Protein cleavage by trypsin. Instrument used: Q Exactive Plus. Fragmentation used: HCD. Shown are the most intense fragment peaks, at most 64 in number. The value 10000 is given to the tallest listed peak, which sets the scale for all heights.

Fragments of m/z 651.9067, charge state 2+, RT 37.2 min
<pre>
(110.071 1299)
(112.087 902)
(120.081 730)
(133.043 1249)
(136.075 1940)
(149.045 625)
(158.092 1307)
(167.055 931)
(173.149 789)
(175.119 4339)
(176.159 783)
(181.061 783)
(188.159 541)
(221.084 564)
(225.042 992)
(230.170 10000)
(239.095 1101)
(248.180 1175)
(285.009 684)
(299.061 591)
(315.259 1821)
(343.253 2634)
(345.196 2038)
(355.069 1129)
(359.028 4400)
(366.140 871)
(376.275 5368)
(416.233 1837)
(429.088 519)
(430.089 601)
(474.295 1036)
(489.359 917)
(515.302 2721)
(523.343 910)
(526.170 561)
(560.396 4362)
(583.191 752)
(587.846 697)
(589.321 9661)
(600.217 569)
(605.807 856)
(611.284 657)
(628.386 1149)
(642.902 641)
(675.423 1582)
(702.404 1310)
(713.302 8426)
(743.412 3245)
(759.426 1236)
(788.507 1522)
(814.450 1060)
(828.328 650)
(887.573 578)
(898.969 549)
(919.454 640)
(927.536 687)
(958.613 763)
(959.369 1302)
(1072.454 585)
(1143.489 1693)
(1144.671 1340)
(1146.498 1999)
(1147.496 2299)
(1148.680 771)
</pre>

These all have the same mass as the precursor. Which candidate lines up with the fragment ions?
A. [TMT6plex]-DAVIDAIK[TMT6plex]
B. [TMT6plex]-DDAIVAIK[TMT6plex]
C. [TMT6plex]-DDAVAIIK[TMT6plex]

Choice A, [TMT6plex]-DAVIDAIK[TMT6plex]. Series b and y, matched ions: 14 for A, 8 for B and 6 for C.

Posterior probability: 99%
What each peak is: 376.275 [y(1)+], 489.359 [y(2)+], 560.396 [y(3)+], 675.423 [y(4)+], 788.507 [y(5)+], 887.573 [y(6)+], 958.613 [y(7)+], 345.196 [b(1)+], 416.233 [b(2)+], 515.302 [b(3)+], 628.386 [b(4)+], 743.412 [b(5)+], 814.450 [b(6)+], 927.536 [b(7)+], 642.902 [p-H2O++], 230.170 [whole tag]